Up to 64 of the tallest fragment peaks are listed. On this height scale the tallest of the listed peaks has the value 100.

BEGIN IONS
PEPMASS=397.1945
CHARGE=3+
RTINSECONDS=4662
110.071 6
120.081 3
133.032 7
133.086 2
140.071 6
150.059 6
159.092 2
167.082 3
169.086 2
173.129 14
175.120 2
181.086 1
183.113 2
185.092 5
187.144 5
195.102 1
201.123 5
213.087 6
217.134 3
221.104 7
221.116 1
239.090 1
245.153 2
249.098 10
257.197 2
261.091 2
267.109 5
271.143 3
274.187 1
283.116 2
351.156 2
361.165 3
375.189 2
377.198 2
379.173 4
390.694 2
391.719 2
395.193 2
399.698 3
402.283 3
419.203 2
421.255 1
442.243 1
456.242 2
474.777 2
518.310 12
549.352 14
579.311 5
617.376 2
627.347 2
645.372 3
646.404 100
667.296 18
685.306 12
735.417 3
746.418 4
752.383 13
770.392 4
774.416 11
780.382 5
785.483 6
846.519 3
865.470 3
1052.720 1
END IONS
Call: EHFDRILEM
Confidence: 99%
Theoretical neutral mass: 1188.5597 Da | Error: +1.6 ppm | Share of listed intensity explained: 20% | Cleavages seen: 5 of 8 | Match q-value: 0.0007 | Protein match: Inositol polyphosphate 5-phosphatase K (INPP5K, Q9BT40) | Species: Homo sapiens | Order not shown by the fragments: E1-H2, F3-R5
Fragment ions: 110.071 immonium H | 120.081 immonium F | 150.059 y1 | 249.098 b2-H2O | 261.091 y2-H2O | 267.109 b2 | 390.694 b6-H2O(2+) | 399.698 b6(2+) | 456.242 b7(2+) | 667.296 b5-H2O | 685.306 b5 | 780.382 b6-H2O

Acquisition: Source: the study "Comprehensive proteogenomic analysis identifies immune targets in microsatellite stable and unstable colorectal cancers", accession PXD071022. The sample is from Homo sapiens. Conditions of this sample: material: primary tumor tissue (colon); clinical group: colorectal adenocarcinoma; extract: HLA class I peptides (W6/32 immunoprecipitation). Protease treatment was omitted before the peptides were measured. Spectra from Orbitrap Ascend.